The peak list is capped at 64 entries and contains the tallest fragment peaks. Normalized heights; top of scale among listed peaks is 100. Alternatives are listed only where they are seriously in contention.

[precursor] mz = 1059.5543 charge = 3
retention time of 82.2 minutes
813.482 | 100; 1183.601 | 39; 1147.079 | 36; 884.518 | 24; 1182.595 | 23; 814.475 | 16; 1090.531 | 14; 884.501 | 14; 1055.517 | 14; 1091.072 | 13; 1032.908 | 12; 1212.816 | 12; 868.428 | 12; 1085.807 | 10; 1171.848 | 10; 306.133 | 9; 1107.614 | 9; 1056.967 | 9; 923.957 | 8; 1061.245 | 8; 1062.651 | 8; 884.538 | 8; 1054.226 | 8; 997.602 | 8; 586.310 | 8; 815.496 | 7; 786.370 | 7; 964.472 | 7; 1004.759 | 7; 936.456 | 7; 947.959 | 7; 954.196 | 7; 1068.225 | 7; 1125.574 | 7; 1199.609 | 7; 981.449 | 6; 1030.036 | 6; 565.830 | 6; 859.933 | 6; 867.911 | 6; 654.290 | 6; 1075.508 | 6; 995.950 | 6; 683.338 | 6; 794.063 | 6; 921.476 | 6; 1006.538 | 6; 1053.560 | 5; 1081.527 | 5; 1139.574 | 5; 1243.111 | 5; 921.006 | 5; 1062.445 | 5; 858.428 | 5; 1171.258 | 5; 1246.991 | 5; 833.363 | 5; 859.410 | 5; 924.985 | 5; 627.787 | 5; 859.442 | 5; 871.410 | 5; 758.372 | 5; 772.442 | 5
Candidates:
- VFSDW[+15.9949]LESVKENPSVIDFALAPITDLVR (0.30)
- something unlisted (0.70)
Identified fragments:
y7 813.48
b20++ 1147.08
y8 884.52
b21++ 1182.60
b19++ 1090.53
b16++ 923.96
y9 997.60
y5-NH3 586.31
precursor-H2O+++ 1053.56
b19-H2O++ 1081.53
y17++ 921.01
b15-H2O++ 858.43

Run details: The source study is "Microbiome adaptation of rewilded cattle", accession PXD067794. This one is from Bos taurus. The study examines the gut microbiome of a herd of rewilded cattle foraging on forest plants, grasses and seaweeds, using metagenomics, metaproteomics and plant DNA sequencing. Faecal samples from one collection period were analysed by metaproteomics to see which forages are digested and how microbial functions look. Experimental condition: material: feces; setting: rewilded free-ranging herd, forest and coastal foraging; extract: microbial cell protein, in-gel tryptic digest. The digesting enzyme was trypsin. The instrument used was timsTOF Pro.